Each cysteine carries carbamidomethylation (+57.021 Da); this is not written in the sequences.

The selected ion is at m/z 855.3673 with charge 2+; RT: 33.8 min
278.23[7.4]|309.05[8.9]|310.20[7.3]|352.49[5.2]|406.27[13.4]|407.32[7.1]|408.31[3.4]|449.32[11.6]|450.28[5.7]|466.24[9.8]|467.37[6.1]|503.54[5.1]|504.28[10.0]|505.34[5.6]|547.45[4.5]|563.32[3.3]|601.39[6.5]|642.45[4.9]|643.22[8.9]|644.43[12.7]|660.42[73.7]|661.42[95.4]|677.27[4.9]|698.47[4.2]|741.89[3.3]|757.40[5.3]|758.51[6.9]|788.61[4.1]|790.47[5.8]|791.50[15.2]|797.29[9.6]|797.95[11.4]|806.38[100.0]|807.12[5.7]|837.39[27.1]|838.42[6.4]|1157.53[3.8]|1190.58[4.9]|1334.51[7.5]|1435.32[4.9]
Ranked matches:
  T(ph)PPGSPSSELSAEDQK (90%)
  TPPGS(ph)PSSELSAEDQK (10%)
The doubt is over which residue is modified.
Elemental formula: C67H109N18O32P; Mass error: +0.4 ppm; Explained intensity: 41%; Bonds covered: 6 of 15; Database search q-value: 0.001; Protein match: Spindle and centriole-associated protein 1 (Spice1, Q8C804); Residues the ladder does not order: T1-P3, G4-S5, S11-K16
Labelled peaks, assuming the first:
  677.27 y_6
  790.47 y_7
  547.45 y_10²⁺
  1190.58 y_11
  1334.51 y_13
  791.50 b_8
  660.42 y_6-NH3
  278.23 b_3-H3PO4
  806.38 prec-H3PO4²⁺

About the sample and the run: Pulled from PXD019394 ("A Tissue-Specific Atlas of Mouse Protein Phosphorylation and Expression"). The sample was taken from Mus musculus. Sample conditions: run type: fraction series; material: testis; extract: phosphopeptides, SCX-IMAC enrichment; fraction: 3. Enzyme used for proteolysis: trypsin. Instrument: LTQ Orbitrap, CID. Fragments were measured at unit resolution, so match them within 0.5 m/z.